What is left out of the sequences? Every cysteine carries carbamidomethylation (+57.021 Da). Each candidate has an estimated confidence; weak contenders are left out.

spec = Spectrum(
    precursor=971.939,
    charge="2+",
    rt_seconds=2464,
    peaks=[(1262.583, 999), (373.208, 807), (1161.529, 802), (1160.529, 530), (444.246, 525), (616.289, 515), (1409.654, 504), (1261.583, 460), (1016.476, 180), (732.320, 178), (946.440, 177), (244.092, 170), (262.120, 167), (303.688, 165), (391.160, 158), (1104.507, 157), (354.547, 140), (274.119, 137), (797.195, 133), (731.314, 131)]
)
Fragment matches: y3 (373.208), y4 (444.246), y6 (616.289), y7 (731.314), y10 (1016.476), y12 (1160.529), y13 (1261.583), b3-H2O (274.119), internal-NE (244.092), internal-FNE (391.160)
Interpretation: GSFNEFTGSATIDGDAPEK (0.90)
Modifications: none
Elemental formula: C83H123N21O33
Theoretical neutral mass: 1941.8592 Da
Cleavages seen: 7 of 18
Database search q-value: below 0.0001
Protein: YceI-like protein (RAM_22100, A0A9R0U9P0)
Residues whose order the peaks leave open: G1-F6, G8-S9, A10-I12, G14-D15, P17-K19

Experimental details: The sample was sourced from Amycolatopsis mediterranei S699. Sample conditions: material: cells. Proteins were proteolysed with trypsin. The experiment used Q Exactive as its mass spectrometer.